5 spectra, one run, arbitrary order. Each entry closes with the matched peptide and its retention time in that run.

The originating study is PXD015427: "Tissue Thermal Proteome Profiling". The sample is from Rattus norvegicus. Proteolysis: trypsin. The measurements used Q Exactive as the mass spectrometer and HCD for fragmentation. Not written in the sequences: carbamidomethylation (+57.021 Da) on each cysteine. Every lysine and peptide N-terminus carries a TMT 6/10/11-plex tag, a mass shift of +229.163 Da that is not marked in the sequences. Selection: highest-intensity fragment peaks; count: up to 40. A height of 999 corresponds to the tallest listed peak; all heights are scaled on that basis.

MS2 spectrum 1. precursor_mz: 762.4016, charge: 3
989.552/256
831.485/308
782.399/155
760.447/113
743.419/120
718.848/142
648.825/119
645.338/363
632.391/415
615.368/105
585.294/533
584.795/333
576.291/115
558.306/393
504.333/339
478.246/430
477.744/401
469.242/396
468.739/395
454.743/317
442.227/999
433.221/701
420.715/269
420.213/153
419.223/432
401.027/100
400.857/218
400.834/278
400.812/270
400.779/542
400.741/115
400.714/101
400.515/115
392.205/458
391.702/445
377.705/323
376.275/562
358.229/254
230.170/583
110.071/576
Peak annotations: 110.071 = imm. H; 230.170 = tag ion; 358.229 = b1; 376.275 = y1; 391.702 = b5^2; 433.221 = b6-H2O^2; 442.227 = b6^2; 468.739 = b7-H2O^2; 469.242 = b7-H2O^2+i; 477.744 = b7^2; 478.246 = b7^2+i; 504.333 = y2; 558.306 = b3; 584.795 = b9^2; 615.368 = y3-NH3; 632.391 = y3; 645.338 = b4; 648.825 = b10^2; 718.848 = b12-H2O^2; 743.419 = y4-NH3; 760.447 = y4; 782.399 = b5; 831.485 = y5; 989.552 = y7
Potential peptides:
  QAESHTAVDQGTAQQQK, probability 99%
Eluted at 17.9 min

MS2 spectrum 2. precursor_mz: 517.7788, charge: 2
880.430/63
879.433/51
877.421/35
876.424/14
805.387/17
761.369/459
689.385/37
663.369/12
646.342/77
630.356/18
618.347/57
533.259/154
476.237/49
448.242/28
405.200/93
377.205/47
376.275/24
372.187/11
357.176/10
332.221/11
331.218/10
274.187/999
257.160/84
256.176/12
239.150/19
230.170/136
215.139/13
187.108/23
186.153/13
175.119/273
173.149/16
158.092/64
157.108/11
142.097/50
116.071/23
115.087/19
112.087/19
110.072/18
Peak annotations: 112.087 = imm. R-NH3; 157.108 = y1-H2O; 158.092 = y1-NH3; 175.119 = y1; 230.170 = tag ion; 256.176 = y2-H2O; 257.160 = y2-NH3; 274.187 = y2; 372.187 = y3-NH3; 448.242 = a2; 476.237 = b2; 533.259 = b3; 618.347 = a4; 646.342 = b4; 761.369 = b5
Potential peptides:
  N[+0.9840]MGIDVR, probability 95%
Eluted at 32.1 min

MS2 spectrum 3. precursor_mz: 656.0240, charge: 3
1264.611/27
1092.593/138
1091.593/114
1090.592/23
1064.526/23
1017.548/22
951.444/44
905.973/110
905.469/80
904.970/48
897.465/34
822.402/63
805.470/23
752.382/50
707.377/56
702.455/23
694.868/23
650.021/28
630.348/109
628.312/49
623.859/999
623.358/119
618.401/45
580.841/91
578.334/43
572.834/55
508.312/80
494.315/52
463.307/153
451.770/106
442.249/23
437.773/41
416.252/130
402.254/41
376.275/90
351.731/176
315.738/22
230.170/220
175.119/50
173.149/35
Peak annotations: 230.170 = tag ion; 351.731 = b2^2; 376.275 = y1; 416.252 = b3^2; 451.770 = b4^2; 463.307 = y2; 508.312 = b5^2; 572.834 = b6^2; 578.334 = y3; 630.348 = b7^2; 650.021 = precursor-H2O^3; 694.868 = b8^2; 702.455 = b2; 707.377 = y4; 752.382 = b9^2; 822.402 = y5; 951.444 = y6; 1064.526 = y7; 1264.611 = y9
Potential peptides:
  KDEALEDEDSK, probability 99%
Eluted at 29.0 min

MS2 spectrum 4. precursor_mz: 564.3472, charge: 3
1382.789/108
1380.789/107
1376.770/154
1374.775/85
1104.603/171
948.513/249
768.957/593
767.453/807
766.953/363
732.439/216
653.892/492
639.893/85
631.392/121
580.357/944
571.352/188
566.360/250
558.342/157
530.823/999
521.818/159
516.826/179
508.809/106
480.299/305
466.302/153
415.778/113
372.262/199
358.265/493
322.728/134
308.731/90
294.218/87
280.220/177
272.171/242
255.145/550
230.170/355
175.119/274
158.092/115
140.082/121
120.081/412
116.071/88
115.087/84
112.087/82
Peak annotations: 112.087 = imm. R-NH3; 120.081 = imm. F; 158.092 = y1-NH3; 175.119 = y1; 230.170 = tag ion; 255.145 = y2-NH3; 272.171 = y2; 294.218 = b1^2; 322.728 = b2^2; 372.262 = b3^2; 415.778 = b4^2; 480.299 = b5^2; 521.818 = b6-H2O^2; 530.823 = b6^2; 558.342 = precursor-H2O^3; 571.352 = b7-H2O^2; 580.357 = b7^2; 631.392 = y5; 653.892 = b8^2; 732.439 = y6; 948.513 = y8; 1104.603 = y10
Potential peptides:
  KGVSETVFLPR, probability 99%
Eluted at 44.2 min

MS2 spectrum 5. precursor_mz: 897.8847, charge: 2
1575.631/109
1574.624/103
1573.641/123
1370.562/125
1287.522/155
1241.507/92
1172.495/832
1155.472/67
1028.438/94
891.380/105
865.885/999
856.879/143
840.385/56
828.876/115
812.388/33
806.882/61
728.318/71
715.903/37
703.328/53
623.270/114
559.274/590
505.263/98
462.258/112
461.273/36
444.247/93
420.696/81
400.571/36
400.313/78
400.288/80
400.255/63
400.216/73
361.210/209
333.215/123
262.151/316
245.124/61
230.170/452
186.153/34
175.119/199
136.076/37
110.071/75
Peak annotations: 110.071 = imm. H; 136.076 = imm. Y; 175.119 = y1; 230.170 = tag ion; 245.124 = y2-NH3; 262.151 = y2; 333.215 = a1; 361.210 = b1; 444.247 = b2-CH4SO; 559.274 = b3-CH4SO; 623.270 = b3; 703.328 = b5-CH4SO; 728.318 = y6; 840.385 = b6-CH4SO; 865.885 = precursor-CH4SO^2; 891.380 = y7; 1028.438 = y8; 1155.472 = y10-NH3; 1172.495 = y10; 1287.522 = y11; 1370.562 = y12-CH4SO
Potential peptides:
  MM[+15.9949]N[+0.9840]GSHYSYSESR, probability 95%
  M[+15.9949]MN[+0.9840]GSHYSYSESR, probability 5%
These differ only in where the modification sits.
Eluted at 23.1 min